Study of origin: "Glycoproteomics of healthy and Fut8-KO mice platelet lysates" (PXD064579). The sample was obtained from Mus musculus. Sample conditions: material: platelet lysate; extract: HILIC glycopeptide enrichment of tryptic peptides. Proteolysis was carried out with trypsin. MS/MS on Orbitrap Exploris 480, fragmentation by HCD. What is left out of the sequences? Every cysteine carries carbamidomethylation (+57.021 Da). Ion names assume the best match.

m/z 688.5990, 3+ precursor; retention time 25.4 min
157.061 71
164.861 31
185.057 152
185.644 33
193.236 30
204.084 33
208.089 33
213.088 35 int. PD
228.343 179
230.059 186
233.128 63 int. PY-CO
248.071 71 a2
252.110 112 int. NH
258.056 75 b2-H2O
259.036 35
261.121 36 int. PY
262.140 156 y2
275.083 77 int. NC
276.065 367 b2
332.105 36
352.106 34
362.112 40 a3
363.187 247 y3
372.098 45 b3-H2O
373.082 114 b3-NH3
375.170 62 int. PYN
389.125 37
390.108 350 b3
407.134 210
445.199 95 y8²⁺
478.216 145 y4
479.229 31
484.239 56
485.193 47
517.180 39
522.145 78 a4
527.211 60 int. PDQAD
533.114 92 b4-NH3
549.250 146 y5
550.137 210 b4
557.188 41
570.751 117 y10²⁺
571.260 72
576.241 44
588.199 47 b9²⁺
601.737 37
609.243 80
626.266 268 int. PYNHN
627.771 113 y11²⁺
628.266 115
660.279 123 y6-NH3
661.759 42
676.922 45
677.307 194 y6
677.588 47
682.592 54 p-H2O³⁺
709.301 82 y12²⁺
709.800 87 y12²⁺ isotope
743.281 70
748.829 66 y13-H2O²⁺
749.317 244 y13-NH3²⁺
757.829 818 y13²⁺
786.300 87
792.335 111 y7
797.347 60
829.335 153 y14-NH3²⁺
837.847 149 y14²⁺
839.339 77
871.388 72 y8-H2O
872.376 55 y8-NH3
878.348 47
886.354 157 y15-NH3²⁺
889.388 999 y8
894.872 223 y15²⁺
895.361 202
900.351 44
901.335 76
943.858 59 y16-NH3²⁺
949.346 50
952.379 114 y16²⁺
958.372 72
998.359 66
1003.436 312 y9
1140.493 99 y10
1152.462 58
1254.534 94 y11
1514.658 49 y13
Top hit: CDNCPYNHNPDQADTDK
How sure: 0.99
Other contenders: none
Modified residues: only the fixed ones; Elemental formula: C81H118N26O34S2; Theoretical neutral mass: 2062.7745 Da; Mass error: +0.3 ppm; Cleavages seen: 15 of 16; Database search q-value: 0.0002; Taxon: Mus musculus; Measured neutral mass: 2062.775 Da; Order not fixed by the main ion series: D16-K17